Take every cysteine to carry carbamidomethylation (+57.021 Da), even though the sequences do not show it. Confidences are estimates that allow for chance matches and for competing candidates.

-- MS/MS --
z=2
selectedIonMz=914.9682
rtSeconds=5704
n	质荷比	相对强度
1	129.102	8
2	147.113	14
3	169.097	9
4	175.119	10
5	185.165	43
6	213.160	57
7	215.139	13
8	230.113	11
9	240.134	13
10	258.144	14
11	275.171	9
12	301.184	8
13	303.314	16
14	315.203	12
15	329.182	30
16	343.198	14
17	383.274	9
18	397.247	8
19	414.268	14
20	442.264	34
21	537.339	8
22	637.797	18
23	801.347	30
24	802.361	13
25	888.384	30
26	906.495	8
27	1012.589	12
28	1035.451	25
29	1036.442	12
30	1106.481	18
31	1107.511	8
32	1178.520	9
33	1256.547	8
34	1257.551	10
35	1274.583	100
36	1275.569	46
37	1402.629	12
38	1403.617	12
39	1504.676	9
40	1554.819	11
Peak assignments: 801.347 y(7), 888.384 y(8) +S, 1035.451 y(9) +F, 1106.481 y(10) +A, 1274.583 y(12) +PA, 637.797 y(12)^2, 1402.629 y(14) +GA, 213.160 b(2) +VI, 537.339 b(6)-18, 185.165 a(2), 169.097 int(AP), 215.139 int(IT), 230.113 int(TGA), 240.134 int(APA), 343.198 int(ITGA)
Top candidate: VIITGAPAAFSPTCTVSH
How sure: probable, 90%
Close rivals: none close
Modified residues: only the fixed ones
Elemental formula: C81H129N21O25S
Calculated mass: 1827.9189 Da
Mass error: +1.6 ppm
Backbone bonds with an ion: 7 of 17
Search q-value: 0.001
Termini: one end was not made by the enzyme

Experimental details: Digestion: trypsin. Fragmentation = HCD.